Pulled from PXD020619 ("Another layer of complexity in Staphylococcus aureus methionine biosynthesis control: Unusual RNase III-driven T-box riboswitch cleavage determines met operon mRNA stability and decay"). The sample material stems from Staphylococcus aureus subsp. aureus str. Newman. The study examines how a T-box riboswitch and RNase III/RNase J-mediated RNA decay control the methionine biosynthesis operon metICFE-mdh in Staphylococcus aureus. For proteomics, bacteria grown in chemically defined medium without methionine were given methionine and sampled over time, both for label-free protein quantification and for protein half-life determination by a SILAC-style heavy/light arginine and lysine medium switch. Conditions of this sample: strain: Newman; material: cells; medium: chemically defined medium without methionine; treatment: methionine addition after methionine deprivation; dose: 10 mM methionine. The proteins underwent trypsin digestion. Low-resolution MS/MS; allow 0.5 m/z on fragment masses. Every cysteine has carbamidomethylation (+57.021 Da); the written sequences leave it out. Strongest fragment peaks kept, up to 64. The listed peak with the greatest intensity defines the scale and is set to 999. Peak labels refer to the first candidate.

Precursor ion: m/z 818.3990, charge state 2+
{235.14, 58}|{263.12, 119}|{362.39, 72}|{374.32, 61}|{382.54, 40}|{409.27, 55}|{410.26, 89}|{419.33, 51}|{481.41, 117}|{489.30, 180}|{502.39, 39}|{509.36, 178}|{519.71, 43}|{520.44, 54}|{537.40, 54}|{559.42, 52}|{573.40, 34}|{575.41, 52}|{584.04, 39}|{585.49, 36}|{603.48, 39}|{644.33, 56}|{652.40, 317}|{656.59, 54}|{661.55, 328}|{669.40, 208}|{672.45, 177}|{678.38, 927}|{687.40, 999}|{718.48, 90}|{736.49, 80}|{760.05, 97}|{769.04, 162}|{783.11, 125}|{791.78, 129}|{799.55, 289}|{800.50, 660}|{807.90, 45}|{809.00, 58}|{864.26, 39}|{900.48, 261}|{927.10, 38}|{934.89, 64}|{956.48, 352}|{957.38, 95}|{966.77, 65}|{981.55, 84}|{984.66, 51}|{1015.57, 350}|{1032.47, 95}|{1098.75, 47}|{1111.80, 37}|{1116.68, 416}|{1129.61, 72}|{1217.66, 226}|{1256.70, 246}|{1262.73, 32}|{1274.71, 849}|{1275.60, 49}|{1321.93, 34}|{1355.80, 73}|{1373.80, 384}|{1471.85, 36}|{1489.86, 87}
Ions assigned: a2 = 235.14 | b2 = 263.12 | b3 = 362.39 | y3 = 374.32 | b4 = 419.33 | y4 = 489.30 | b5-H2O = 502.39 | b5 = 520.44 | b6-H2O = 603.48 | y5 = 652.40 | y12-H2O^2 = 678.38 | y12^2 = 687.40 | b7-H2O = 718.48 | b7 = 736.49 | y13-H2O^2 = 760.05 | y13^2 = 769.04 | y6 = 799.55 | y7 = 900.48 | b9 = 984.66 | y8 = 1015.57 | y9-H2O = 1098.75 | y9 = 1116.68 | b10-H2O = 1129.61 | y10 = 1217.66 | y11-H2O = 1256.70 | b11 = 1262.73 | y11 = 1274.71 | y11 13C = 1275.60 | y12-H2O = 1355.80 | y12 = 1373.80 | b13-H2O = 1471.85 | b13 = 1489.86
Candidate: VYVGTTDTFYDNIK, probability 0.99
PTMs: none
Formula: C75H110N16O25
Calculated mass: 1634.7828 Da
Explained intensity: 66%
Backbone bonds with an ion: 12 of 13
Protein: Glycerol-3-phosphate dehydrogenase (glpD, A0A0H3K8B9)
Position in protein: 306-319
Organism: Staphylococcus aureus
Observed mass: 1634.783 Da
Order not fixed by the main ion series: N12-I13